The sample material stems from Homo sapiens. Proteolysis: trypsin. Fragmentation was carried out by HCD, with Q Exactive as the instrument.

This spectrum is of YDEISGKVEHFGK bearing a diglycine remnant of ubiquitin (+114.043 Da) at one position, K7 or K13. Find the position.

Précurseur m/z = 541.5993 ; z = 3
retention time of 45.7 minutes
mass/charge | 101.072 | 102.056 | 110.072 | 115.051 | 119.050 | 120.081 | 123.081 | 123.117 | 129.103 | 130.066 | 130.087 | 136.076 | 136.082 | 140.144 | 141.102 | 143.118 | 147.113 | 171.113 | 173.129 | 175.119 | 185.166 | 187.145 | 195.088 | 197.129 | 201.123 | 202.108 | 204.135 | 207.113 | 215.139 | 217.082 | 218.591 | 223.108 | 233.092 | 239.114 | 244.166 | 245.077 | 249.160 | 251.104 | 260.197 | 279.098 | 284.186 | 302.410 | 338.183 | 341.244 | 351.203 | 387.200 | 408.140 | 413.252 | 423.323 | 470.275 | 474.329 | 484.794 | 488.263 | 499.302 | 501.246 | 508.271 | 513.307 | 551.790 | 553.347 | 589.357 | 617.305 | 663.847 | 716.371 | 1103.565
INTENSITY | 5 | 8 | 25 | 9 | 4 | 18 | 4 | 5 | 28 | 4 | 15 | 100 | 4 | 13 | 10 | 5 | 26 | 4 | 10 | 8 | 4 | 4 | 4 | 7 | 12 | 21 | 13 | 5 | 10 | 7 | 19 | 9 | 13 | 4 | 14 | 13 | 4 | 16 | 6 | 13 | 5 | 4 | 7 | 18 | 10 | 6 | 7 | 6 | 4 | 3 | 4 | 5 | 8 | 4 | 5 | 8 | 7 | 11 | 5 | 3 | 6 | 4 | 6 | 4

When tested against y1 at 147.113, y2 at 204.135 and y3 at 351.203, the placement at K7 holds and the placement at K13 does not. The modification is placed on K7, which gives YDEISGK(gg)VEHFGK.

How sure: secure, 99%
Peak labels:
102.056: E immonium
110.072: H immonium
120.081: F immonium
129.103: y1-H2O
130.087: y1-NH3
136.076: Y immonium
147.113: y1
173.129: internal-IS-CO
201.123: internal-IS
204.135: y2
217.082: internal-DE-CO
245.077: internal-DE
251.104: a2
279.098: b2
351.203: y3
387.200: internal-SGK(gg)
408.140: b3
488.263: y4
508.271: y8 2+
551.790: y9 2+
617.305: y5
663.847: y11-H2O 2+
716.371: y6